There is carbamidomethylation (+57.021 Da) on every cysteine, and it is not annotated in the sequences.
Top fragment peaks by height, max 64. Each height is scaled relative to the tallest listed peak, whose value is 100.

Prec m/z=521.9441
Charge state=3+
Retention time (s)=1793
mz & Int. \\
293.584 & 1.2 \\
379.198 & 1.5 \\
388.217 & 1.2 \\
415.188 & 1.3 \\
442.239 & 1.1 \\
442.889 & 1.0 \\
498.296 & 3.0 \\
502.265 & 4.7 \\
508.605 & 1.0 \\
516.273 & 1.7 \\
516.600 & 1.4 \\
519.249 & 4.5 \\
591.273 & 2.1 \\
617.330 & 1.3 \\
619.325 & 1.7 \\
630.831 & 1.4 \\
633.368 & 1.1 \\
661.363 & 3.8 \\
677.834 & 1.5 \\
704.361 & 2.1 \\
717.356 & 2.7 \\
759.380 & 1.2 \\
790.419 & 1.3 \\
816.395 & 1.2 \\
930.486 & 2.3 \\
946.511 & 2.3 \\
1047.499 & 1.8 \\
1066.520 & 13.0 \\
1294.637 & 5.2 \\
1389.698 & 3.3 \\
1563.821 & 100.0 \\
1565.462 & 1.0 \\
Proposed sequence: LRIDYERVSQER
P(correct): 99%
Mods: none; Molecular formula: C66H110N22O22; Theoretical neutral mass: 1562.8165 Da; Mass error: -3.9 ppm; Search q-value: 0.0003; Species: Homo sapiens; Neutral mass: 1562.810 Da; Residues the ladder does not order: L1-R2, S9-Q10
Labelled peaks: y6-NH3^2 = 379.198, y3-NH3 = 415.188, b4 = 498.296, precursor-NH3^3 = 516.273, y4 = 519.249, y9^2 = 591.273, b10^2 = 630.831, a5 = 633.368, b5 = 661.363, y11-NH3^2 = 717.356, b6 = 790.419, b7 = 946.511, y8 = 1066.520, y10 = 1294.637, b11 = 1389.698, precursor = 1563.821

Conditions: Source species: Homo sapiens. Recorded for this sample: strain: FreeStyle 293-F; material: cells; treatment: vehicle (DMSO); time: 10 min. Enzymatic digestion was performed using trypsin.